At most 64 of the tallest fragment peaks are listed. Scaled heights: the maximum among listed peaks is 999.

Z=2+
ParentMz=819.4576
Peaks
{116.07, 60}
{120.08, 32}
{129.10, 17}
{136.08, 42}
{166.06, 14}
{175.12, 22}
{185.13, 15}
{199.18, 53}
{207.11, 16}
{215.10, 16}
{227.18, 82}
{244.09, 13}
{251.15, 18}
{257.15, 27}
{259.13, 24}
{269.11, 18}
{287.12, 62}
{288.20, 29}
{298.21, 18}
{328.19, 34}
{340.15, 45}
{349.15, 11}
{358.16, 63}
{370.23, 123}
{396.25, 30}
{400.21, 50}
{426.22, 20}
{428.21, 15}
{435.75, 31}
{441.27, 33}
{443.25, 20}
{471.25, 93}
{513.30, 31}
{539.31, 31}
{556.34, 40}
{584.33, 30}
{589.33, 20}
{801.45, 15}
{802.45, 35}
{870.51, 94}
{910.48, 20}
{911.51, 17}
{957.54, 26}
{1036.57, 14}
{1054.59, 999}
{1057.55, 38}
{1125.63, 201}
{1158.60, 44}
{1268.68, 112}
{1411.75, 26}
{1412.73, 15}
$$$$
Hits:
1) LLE(me)E(me)APSPALTAELR (0.90)
PTMs: methylation on E3 and methylation on E4
Elemental formula: C73H124N18O24
Calculated monoisotopic mass: 1636.9036 Da
Explained intensity: 79%
Bond coverage: 9 of 14
Observed mass: 1636.901 Da
Residues the ladder does not order: P8-L10, T11-E13
Annotation:
y1: 175.12
y2: 288.20
y5: 589.33
y8: 870.51
y8++: 435.75
y9: 957.54
y10: 1054.59
y11: 1125.63
y12: 1268.68
y13: 1411.75
b2: 227.18
b3: 370.23
b4: 513.30
b5: 584.33
y10-H2O: 1036.57
a2: 199.18
a5: 556.34
int. AL: 185.13
int. E(me)A: 215.10
int. LE(me): 257.15
int. E(me)E(me)-CO: 259.13
int. E(me)E(me)-H2O: 269.11
int. E(me)E(me): 287.12
int. E(me)E(me)A-H2O: 340.15
int. E(me)E(me)A: 358.16
int. LE(me)E(me): 400.21
int. LE(me)E(me)A: 471.25

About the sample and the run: Taxonomy: Arabidopsis thaliana. Proximity labeling (TurboID) was used to identify proteins near the glutaredoxin-like protein ROXY9/CEPD in Arabidopsis roots, to understand how CEPDs activate nitrogen starvation response genes through TGA1/TGA4 transcription factors. Roots from UBQ10:HA2-TurboID-ROXY9 lines (cepd quadruple mutant background) and a UBQ10:HA2-TurboID control line, grown under full-nutrition or full-to-low nitrogen transfer regimes, were biotin-labeled in 4 independent experiments. Recorded for this sample: strain: Col-0; material: root; treatment: biotin 150 µM, 1 h; extract: streptavidin pull-down of biotinylated proteins. The digest was prepared with trypsin. Instrument: Q Exactive HF. The software merged each recognised isotope cluster into one peak at charge 1.